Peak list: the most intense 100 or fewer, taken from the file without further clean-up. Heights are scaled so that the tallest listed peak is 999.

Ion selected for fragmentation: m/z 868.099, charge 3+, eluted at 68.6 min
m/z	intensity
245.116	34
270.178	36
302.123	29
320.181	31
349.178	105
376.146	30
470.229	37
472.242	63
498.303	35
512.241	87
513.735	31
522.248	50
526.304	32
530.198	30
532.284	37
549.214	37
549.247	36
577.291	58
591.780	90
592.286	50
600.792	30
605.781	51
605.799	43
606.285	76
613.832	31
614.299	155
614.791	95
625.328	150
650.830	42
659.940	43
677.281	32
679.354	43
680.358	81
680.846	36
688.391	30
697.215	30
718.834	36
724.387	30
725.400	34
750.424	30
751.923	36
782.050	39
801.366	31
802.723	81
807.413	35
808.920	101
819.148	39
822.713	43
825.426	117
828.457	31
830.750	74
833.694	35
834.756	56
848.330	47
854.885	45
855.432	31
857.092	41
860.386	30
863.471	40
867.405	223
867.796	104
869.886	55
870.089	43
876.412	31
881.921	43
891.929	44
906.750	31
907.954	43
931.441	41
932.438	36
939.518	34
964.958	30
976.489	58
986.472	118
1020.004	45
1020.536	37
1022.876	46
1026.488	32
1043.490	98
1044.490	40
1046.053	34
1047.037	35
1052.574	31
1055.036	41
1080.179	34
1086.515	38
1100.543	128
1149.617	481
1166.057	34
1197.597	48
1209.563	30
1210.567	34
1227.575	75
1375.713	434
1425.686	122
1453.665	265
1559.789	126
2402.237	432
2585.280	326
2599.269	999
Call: FLHTLENMGP(+15.99)APEPNLTVLYSSR (prob. 98%)
Chemical formula: C116H180N30O36S
Calculated mass: 2601.2897 Da
Share of listed intensity explained: 36%
Precursor neutral mass: 2601.275 Da
Assignments: 349.178: y3, 512.241: y4, 625.328: y5, 724.387: y6, 825.426: y7, 1052.574: y9, 1149.617: y10, 1375.713: y12, 1559.789: y14, 808.920: y15(2+), 931.441: y17(2+), 855.432: b7, 986.472: b8, 1043.490: b9, 522.248: b9(2+), 1227.575: b11, 614.299: b11(2+), 1453.665: b13, 679.354: y12-18(2+), 513.735: b9-17(2+), 1209.563: b11-18, 1210.567: b11-17, 605.781: b11-17(2+), 718.834: b13-17(2+), 606.285: b11-17(2+) isotope, 1044.490: b9 isotope

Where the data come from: enzyme=trypsin.